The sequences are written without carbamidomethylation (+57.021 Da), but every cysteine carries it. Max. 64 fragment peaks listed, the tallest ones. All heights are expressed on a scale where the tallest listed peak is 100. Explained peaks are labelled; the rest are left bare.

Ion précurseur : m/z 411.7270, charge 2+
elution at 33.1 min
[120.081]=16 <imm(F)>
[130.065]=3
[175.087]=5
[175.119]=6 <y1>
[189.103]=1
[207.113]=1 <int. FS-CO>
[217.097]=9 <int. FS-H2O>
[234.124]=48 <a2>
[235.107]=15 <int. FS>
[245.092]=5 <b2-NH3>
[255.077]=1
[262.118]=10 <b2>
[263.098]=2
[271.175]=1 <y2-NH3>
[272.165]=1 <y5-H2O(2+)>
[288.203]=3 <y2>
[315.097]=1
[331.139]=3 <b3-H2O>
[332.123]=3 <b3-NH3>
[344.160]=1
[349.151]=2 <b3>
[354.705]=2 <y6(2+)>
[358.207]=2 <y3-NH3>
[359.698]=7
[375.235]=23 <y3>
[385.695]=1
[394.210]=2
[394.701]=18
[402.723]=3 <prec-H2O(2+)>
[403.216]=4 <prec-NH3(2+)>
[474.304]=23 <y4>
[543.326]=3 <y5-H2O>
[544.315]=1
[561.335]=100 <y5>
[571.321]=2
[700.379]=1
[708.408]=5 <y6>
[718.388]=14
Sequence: NFSVSIR [confident]
Molecular formula: C36H59N11O11
Calculated mass: 821.4396 Da
Intensity explained: 82%
Stretches of unproven order: none

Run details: Sample details: run type: standard. For these spectra the fragmentation method was HCD. These are synthetic peptides, not a digest.